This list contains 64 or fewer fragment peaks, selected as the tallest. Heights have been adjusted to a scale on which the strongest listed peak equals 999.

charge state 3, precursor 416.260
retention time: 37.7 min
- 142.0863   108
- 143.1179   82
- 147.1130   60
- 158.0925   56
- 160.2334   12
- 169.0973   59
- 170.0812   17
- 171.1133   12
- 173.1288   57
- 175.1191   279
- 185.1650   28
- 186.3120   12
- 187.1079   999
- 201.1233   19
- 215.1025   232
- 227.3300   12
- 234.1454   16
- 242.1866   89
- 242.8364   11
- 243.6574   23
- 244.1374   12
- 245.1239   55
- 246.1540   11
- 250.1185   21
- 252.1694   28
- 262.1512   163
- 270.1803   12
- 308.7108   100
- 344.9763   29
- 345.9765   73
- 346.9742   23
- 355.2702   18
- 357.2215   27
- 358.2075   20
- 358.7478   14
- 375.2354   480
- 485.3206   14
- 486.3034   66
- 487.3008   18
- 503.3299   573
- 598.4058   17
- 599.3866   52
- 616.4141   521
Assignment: VFKKIQALGSR
P(correct): 60%
Observed mass: 1245.758 Da
Labelled peaks: 143.1179 (LG-CO internal), 158.0925 (y1-NH3), 171.1133 (LG internal), 175.1191 (y1), 242.1866 (KI internal), 243.6574 (b4-NH3(2+)), 244.1374 (y2-H2O), 245.1239 (y2-NH3), 252.1694 (b4(2+)), 262.1512 (y2), 308.7108 (b5(2+)), 357.2215 (b3-H2O), 358.2075 (b3-NH3), 375.2354 (b3), 485.3206 (b4-H2O), 486.3034 (b4-NH3), 503.3299 (b4), 598.4058 (b5-H2O), 599.3866 (b5-NH3), 616.4141 (b5)

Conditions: In terms of species, the sample is from Equus caballus. For digestion, trypsin was used. Fragmentation type: HCD.